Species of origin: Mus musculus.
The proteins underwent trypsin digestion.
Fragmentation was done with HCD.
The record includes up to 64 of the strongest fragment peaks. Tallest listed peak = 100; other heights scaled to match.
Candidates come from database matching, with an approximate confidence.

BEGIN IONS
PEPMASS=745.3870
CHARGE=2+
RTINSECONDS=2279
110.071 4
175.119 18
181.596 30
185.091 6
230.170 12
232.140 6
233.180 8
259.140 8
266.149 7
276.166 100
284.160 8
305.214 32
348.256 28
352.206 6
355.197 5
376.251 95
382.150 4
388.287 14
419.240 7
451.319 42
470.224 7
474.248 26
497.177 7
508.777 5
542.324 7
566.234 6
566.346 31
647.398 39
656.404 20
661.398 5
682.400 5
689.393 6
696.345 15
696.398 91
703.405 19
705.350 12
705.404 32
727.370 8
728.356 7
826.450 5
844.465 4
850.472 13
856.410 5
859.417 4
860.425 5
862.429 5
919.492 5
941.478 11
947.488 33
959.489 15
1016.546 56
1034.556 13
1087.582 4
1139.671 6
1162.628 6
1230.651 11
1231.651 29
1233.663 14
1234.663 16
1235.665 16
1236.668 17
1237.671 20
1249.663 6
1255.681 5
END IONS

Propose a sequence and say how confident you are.
[TMTpro]-APS[Phospho]FHDK[TMTpro]
Confidence: near certain, 99%

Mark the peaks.
110.071 = immonium H | 305.214 = whole tag | 348.256 = a1 | 376.251 = b1 | 451.319 = y1 | 508.777 = y6-H3PO4++ | 542.324 = b3-H3PO4 | 566.346 = y2 | 689.393 = b4-H3PO4 | 696.398 = parent-H3PO4++ | 703.405 = y3 | 826.450 = b5-H3PO4 | 850.472 = y4 | 919.492 = y5-H3PO4 | 941.478 = b6-H3PO4 | 1016.546 = y6-H3PO4